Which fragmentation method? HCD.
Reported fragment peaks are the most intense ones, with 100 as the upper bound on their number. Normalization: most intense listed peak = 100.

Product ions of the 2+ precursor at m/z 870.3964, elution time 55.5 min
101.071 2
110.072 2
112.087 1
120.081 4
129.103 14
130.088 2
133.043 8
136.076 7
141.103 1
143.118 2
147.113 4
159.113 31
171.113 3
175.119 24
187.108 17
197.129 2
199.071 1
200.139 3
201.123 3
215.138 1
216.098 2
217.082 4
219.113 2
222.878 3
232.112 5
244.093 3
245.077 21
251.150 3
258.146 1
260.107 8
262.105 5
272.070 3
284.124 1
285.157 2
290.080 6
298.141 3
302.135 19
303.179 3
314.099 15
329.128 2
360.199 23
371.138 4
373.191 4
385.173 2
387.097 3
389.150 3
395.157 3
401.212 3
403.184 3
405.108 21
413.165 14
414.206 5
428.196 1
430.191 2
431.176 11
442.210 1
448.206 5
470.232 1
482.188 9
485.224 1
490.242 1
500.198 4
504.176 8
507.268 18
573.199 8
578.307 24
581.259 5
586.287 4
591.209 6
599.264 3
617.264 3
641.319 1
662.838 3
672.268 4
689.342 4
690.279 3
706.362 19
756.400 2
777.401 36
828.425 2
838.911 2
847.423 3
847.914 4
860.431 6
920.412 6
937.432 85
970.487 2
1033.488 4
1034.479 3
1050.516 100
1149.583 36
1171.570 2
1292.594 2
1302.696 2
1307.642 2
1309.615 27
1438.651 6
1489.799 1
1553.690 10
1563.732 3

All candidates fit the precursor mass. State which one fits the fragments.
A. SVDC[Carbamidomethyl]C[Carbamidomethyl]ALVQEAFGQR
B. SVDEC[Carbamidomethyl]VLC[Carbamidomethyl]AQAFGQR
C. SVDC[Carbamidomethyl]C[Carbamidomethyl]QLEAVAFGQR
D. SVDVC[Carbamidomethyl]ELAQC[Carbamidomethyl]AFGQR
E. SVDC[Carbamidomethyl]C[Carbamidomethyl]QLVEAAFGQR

B. Matched ions (b and y): 9 for A, 18 for B, 9 for C, 12 for D and 9 for E.

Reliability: firm, 99%
Interpreted peaks: 175.119 (y1), 303.179 (y2), 360.199 (y3), 507.268 (y4), 578.307 (y5), 706.362 (y6), 777.401 (y7), 937.432 (y8), 1050.516 (y9), 1149.583 (y10), 1309.615 (y11), 1438.651 (y12), 1553.690 (y13), 187.108 (b2), 302.135 (b3), 431.176 (b4), 591.209 (b5), 690.279 (b6), 490.242 (y4-NH3), 689.342 (y6-NH3), 920.412 (y8-NH3), 1033.488 (y9-NH3), 1292.594 (y11-NH3), 284.124 (b3-H2O), 413.165 (b4-H2O), 573.199 (b5-H2O), 672.268 (b6-H2O), 159.113 (a2), 403.184 (a4), 217.082 (int. DE-CO), 219.113 (int. AF), 232.112 (int. C[Carbamidomethyl]V-CO), 245.077 (int. DE), 260.107 (int. C[Carbamidomethyl]V), 272.070 (int. EC[Carbamidomethyl]-H2O), 290.080 (int. EC[Carbamidomethyl]), 371.138 (int. EC[Carbamidomethyl]V-H2O), 373.191 (int. C[Carbamidomethyl]VL), 387.097 (int. DEC[Carbamidomethyl]-H2O), 389.150 (int. EC[Carbamidomethyl]V), 405.108 (int. DEC[Carbamidomethyl]), 504.176 (int. VDEC[Carbamidomethyl]), 101.071 (immonium Q), 112.087 (immonium R-NH3), 120.081 (immonium F), 133.043 (immonium C(cam))